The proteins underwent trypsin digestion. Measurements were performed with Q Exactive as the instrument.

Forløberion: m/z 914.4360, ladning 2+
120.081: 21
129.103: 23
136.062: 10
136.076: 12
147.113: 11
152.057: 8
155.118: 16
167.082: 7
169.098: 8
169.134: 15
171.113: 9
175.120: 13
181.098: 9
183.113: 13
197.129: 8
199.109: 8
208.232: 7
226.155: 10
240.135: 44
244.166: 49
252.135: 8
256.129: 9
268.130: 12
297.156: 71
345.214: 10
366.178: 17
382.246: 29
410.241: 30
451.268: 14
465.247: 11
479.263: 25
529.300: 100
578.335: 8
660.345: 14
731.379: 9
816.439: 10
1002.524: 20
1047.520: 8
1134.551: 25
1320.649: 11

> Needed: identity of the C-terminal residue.
K = lysine.

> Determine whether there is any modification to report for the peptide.
Reportable modification: yes; phosphorylation on S1.

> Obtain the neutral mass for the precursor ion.
Using (m/z − 1.00728) × 2, the mass is 1826.857 Da.

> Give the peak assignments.
y1 +K 147.113
y2 +P 244.166
y3 +T 345.214
y5 +PS 529.300
y6 +M 660.345
y7 +A 731.379
y10 +TNT 1047.520
y11 +S 1134.551
y13 +SV 1320.649
y1-H2O 129.103
y2-H2O 226.155
b2-H3PO4 183.113
b3-H3PO4 240.135
b4-H3PO4 297.156
b5-H3PO4 410.241
internal-IG 171.113
internal-TP-H2O 181.098
internal-TP 199.109

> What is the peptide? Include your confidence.
S(+79.97)IGGLSVSTNTAMPSTPK [99%]